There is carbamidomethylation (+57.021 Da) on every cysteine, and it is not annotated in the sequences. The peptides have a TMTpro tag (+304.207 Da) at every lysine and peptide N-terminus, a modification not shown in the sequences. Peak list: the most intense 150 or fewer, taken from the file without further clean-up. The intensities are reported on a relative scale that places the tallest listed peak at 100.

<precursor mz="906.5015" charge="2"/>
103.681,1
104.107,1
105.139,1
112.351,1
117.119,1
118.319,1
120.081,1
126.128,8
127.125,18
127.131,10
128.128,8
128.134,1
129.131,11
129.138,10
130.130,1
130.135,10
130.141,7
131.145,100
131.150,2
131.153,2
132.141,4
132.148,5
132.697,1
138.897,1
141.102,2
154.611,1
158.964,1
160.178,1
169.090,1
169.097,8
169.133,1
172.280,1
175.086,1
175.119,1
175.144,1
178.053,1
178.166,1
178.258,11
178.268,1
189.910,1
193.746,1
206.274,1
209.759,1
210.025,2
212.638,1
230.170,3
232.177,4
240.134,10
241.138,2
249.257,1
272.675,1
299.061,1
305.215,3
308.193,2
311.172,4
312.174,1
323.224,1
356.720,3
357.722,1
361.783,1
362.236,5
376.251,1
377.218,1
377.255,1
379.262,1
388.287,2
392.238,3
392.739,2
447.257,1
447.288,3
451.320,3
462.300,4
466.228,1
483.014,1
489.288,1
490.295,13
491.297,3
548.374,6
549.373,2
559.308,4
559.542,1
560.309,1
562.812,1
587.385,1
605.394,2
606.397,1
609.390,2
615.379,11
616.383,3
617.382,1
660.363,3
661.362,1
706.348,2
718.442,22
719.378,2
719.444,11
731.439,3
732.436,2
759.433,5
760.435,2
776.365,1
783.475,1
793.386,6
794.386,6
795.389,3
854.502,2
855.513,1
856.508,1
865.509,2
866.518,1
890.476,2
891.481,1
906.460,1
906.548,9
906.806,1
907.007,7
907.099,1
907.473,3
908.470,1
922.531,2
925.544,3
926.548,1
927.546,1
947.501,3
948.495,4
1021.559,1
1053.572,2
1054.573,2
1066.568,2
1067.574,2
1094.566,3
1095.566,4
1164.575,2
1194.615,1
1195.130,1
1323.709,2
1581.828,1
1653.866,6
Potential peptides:
  GQP(+15.99)GVMGFP(+15.99)GPK (favoured)
Peak annotations: reporter (131.15) | y4 (718.44) | reporter (127.13) | b2 (490.30) | y4 iso1 (719.44) | reporter (129.13) | reporter (130.14) | reporter (127.13) | reporter (129.14) | reporter (128.13) | reporter (126.13) | reporter (130.14) | y2 (548.37) | reporter (132.15) | b1 (362.24) | b5 (759.43) | reporter (132.14) | a2 (462.30) | b2 iso1 (491.30) | b4 (660.36) | b7 (947.50) | y1 (451.32) | a5 (731.44) | cleaved tag (305.22) | b8 (1094.57) | b6 (890.48) | y3 (605.39) | a8 (1066.57) | y2 iso1 (549.37) | b5 iso1 (760.44) | a8 iso1 (1067.57) | y5 (865.51) | a5 iso1 (732.44) | y7 (1053.57) | y6 (922.53) | reporter (131.15) | reporter (128.13) | b6 iso1 (891.48) | b4 iso1 (661.36) | y5 iso1 (866.52) | y3 iso1 (606.40) | y3-H2O (587.39) | reporter (130.13) | imm(F) (120.08)

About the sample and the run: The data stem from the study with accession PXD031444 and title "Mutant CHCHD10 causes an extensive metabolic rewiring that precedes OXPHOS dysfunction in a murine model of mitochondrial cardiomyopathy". Sample origin: Mus musculus. Recorded for this sample: material: heart. The protease here was trypsin. How were the spectra acquired? On Orbitrap Fusion Lumos, using HCD.